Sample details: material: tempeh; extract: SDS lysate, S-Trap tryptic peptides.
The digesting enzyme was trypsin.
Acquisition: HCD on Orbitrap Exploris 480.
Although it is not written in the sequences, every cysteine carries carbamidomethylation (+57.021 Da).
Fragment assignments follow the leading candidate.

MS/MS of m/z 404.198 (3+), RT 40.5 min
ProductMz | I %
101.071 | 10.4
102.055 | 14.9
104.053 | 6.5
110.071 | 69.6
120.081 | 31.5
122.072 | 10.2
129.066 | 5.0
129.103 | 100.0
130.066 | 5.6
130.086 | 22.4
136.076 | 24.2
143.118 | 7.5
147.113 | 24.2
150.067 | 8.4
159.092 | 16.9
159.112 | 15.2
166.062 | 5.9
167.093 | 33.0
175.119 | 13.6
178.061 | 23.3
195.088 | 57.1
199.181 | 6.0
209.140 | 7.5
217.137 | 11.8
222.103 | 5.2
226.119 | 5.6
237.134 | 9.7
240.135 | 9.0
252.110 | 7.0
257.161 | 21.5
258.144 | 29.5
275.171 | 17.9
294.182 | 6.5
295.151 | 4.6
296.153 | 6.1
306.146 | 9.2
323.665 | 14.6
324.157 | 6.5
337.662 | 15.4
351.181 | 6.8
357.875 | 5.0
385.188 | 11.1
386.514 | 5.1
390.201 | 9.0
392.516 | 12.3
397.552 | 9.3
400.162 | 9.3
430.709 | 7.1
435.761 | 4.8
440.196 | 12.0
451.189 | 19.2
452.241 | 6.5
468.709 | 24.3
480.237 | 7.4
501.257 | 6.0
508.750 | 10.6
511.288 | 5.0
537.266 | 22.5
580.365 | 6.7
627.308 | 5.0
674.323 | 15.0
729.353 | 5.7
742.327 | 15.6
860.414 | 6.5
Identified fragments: 101.071 imm(Q); 110.071 imm(H); 120.081 imm(F); 129.103 y1-H2O; 130.086 y1-NH3; 147.113 y1; 159.092 imm(W); 167.093 a2; 195.088 b2; 252.110 b3; 257.161 y2-H2O; 258.144 y2-NH3; 275.171 y2; 337.662 b6(2+); 351.181 b4; 385.188 y9(3+); 390.201 y3; 400.162 HFD internal; 430.709 y6(2+); 468.709 b8(2+); 480.237 y7(2+); 508.750 y8(2+); 537.266 b5; 674.323 b6; 860.414 y6
Putative peptide: GHGVWHFDQK
How sure: 0.99
Modifications: none
Monoisotopic mass: 1209.5679 Da
Matched intensity: 62%
Bonds covered: 9 of 9
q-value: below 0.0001
Measured neutral mass: 1209.572 Da
Stretches of unproven order: none